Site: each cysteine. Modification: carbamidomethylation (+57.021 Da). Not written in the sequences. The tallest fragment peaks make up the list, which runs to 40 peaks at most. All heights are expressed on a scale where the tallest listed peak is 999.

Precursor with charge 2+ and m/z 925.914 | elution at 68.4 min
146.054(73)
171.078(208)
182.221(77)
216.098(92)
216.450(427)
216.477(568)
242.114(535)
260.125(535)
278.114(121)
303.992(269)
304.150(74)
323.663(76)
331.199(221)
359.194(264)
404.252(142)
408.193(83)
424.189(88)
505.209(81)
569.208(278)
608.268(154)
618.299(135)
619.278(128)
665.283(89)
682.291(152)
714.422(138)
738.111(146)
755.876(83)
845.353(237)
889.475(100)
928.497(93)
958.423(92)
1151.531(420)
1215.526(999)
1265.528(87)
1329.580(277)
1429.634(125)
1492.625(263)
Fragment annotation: 171.08 is b2-H2O, 242.11 is b3-H2O, 260.13 is b3, 278.11 is internal YN, 331.20 is a4, 359.19 is b4, 505.21 is y4-CH4SO, 569.21 is y4, 608.27 is y9++, 618.30 is b6-H2O, 619.28 is b6-NH3, 665.28 is y10++, 682.29 is y5, 845.35 is y6, 1151.53 is b10-H2O, 1215.53 is y9, 1329.58 is y10, 1492.63 is y11
Ranked matches:
- TSAVYNPCIYICM[+15.9949]N[+0.9840]K - 98%
Chemical formula: C79H123N19O26S3
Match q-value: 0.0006
Taxon: Danio rerio
Order taken from the database: T1-A3, P7-I9, C12-K15

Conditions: The material is from Danio rerio. The digestion used trypsin. These are HCD spectra acquired on Q Exactive HF.